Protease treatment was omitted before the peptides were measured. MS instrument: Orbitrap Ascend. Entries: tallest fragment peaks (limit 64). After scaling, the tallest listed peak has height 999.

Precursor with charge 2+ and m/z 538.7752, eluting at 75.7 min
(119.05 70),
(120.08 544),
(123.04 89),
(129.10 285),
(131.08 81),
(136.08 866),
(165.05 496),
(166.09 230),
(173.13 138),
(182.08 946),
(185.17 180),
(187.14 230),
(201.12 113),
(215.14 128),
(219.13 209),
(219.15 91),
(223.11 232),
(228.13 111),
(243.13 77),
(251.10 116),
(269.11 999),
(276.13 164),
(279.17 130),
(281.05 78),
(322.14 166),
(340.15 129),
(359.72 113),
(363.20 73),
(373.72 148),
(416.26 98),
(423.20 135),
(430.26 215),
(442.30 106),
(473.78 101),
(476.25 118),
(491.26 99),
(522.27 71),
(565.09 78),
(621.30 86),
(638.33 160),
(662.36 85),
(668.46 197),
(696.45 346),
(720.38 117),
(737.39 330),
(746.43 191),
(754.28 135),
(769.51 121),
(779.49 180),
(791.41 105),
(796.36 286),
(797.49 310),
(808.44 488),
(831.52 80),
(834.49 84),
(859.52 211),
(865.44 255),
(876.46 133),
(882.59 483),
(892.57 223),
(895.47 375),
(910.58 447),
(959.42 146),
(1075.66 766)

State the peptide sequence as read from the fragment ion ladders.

The precursor, m/z 538.7752 with charge state 2+, has neutral mass 1075.536 Da.

y series read C-terminus first; origin at water plus a proton (19.018):
y1 182.08: +163.06 = Y
y2 269.11: +87.03 = S
y3 340.15: +71.04 = A
Between the last y ion and the whole peptide (MH+): 736.39 = a stretch that the mass alone does not identify

b series from the N-terminal end, starting value H+ (1.007):
b? 363.20: +362.19 = a stretch that the mass alone does not identify
b? 491.26: +128.06 = Q
b? 638.33: +147.07 = F
b? 737.39: +99.06 = V
b? 808.44: +71.05 = A
b? 895.47: +87.03 = S
Whole peptide (MH+, less water) minus the last b ion: 163.06 = Y

The steps fix <gap 362.19>QFVASY, where a mass stands for residues that they leave open.

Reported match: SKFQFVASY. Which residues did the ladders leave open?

Gap 362.19 -> SKF (362.195)
The peptide's calculated mass is 1075.534 Da.

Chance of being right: 98%
Assigned peaks:
m/z 269.11: y2
m/z 182.08: y1
m/z 136.08: imm. Y
m/z 120.08: imm. F
m/z 808.44: b7
m/z 895.47: b8
m/z 737.39: b6
m/z 322.14: y3-H2O
m/z 638.33: b5
m/z 423.20: FQF internal
m/z 340.15: y3
m/z 720.38: b6-NH3
m/z 251.10: y2-H2O
m/z 791.41: b7-NH3
m/z 491.26: b4
m/z 621.30: b5-NH3
m/z 363.20: b3
m/z 522.27: FQFV internal